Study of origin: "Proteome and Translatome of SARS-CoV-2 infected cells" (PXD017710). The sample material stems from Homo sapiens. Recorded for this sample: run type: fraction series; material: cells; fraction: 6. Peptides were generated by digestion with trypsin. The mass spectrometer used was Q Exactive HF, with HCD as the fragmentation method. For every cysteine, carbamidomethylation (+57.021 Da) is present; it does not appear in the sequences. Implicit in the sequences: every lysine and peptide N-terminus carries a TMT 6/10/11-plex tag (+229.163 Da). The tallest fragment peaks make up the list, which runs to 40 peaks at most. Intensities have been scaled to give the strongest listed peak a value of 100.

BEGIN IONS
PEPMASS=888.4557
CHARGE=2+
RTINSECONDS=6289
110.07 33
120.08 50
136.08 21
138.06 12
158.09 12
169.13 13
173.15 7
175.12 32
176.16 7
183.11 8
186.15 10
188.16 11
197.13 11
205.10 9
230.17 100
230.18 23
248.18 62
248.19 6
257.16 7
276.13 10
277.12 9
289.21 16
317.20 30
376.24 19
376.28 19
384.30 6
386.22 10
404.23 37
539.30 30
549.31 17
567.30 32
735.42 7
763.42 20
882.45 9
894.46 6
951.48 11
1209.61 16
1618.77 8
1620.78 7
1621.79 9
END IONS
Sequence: SSYPVMGFEFQVR - 99%
Calculated monoisotopic mass: 1774.8915 Da | Precursor error: +3.0 ppm | Cleavages seen: 8 of 12 | From protein: WD repeat and FYVE domain-containing protein 1 (WDFY1, Q8IWB7) | Residues: 330-342 | Protein's organism: Homo sapiens | Residues the ladder does not order: P4-V5, F8-E9, F10-V12
Assignments: 120.08 [Imm-F]; 136.08 [Imm-Y]; 158.09 [y1-17]; 169.13 [int(PV-28)]; 175.12 [y1]; 197.13 [int(PV)]; 205.10 [int(GF)]; 230.17 [whole tag]; 257.16 [y2-17]; 276.13 [int(FQ)]; 277.12 [int(FE)]; 289.21 [a1]; 317.20 [b1]; 376.24 [a2]; 386.22 [b2-18]; 404.23 [b2]; 539.30 [a3]; 549.31 [y4]; 567.30 [b3]; 735.42 [a5]; 763.42 [b5]; 882.45 [y7]; 894.46 [b6]; 951.48 [b7]; 1209.61 [y10]